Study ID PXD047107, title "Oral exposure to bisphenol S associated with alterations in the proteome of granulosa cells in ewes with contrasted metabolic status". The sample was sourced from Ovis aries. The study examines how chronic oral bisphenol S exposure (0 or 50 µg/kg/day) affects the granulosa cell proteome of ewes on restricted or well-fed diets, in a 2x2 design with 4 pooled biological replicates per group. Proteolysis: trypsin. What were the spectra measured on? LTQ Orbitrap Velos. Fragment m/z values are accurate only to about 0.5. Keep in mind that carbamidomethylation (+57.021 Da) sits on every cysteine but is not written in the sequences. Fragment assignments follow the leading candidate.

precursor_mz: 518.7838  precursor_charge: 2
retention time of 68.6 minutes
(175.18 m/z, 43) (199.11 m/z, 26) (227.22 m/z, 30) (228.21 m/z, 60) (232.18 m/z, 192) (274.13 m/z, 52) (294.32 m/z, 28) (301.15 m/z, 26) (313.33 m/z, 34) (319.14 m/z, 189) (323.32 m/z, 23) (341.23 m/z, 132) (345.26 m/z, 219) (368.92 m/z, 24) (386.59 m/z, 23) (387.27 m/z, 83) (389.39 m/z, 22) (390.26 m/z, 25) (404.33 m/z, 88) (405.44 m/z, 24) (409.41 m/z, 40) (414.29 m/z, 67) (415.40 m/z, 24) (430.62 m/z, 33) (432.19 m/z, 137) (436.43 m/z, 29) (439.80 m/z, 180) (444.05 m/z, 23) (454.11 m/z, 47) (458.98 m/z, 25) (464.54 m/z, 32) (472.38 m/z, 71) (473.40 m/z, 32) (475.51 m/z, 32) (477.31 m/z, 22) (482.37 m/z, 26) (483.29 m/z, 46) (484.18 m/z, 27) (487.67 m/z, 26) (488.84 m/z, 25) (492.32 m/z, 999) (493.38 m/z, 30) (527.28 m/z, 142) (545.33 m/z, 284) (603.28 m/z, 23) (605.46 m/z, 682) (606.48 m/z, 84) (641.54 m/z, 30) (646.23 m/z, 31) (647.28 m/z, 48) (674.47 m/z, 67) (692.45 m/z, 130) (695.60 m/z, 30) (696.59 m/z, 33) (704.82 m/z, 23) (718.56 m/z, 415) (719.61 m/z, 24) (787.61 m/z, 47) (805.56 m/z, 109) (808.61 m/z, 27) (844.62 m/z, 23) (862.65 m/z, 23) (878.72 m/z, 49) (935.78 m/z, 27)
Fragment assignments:
y1 175.18
y2 232.18
b3-H2O 301.15
b3 319.14
y3 345.26
a4 404.33
b4-H2O 414.29
b4-H2O+i 415.40
b4 432.19
y7²⁺ 439.80
y4 492.32
y4+i 493.38
b5-H2O 527.28
b5 545.33
y5 605.46
y5+i 606.48
b6-H2O 674.47
b6 692.45
y6 718.56
y6+i 719.61
b7 805.56
Leading candidate: TGCLLFLGR (99%)
Mass error: -0.5 ppm | Bond coverage: 7 of 8 | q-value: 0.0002 | Organism: Ovis aries | Neutral mass: 1035.553 Da